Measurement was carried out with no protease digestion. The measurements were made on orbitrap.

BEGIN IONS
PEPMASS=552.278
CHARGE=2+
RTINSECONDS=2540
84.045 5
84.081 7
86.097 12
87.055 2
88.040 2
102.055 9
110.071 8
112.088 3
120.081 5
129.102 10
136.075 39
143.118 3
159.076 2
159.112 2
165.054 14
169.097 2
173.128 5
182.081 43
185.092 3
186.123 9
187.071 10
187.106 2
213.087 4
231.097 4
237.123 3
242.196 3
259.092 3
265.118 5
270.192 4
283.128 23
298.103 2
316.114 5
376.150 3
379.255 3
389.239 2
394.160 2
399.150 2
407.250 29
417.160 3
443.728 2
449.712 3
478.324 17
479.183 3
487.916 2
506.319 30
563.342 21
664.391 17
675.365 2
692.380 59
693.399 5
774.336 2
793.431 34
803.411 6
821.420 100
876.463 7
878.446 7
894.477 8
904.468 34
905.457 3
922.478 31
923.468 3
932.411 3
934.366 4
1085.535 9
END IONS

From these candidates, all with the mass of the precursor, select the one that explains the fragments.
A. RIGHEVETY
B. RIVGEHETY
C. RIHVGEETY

It is C, RIHVGEETY. The matched b and y ions number 6 for A, 6 for B and 9 for C.

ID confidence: 0.99
Fragment assignments: {"821.420": "b7", "692.380": "b6", "182.081": "y1", "136.075": "immonium Y", "904.468": "b8-H2O", "793.431": "a7", "922.478": "b8", "506.319": "b4", "407.250": "b3", "283.128": "y2", "563.342": "b5", "478.324": "a4", "664.391": "a6", "86.097": "immonium L/I", "187.071": "int. GE", "102.055": "immonium E", "894.477": "a8", "110.071": "immonium H", "803.411": "b7-H2O", "265.118": "y2-H2O", "316.114": "int. GEE", "84.045": "immonium E-H2O", "270.192": "b2", "213.087": "int. ET-H2O", "231.097": "int. ET", "112.088": "immonium R-NH3", "379.255": "a3", "417.160": "int. GEET", "242.196": "a2", "259.092": "int. EE", "389.239": "b3-H2O", "159.076": "int. GE-CO", "394.160": "y3-H2O", "298.103": "int. GEE-H2O"}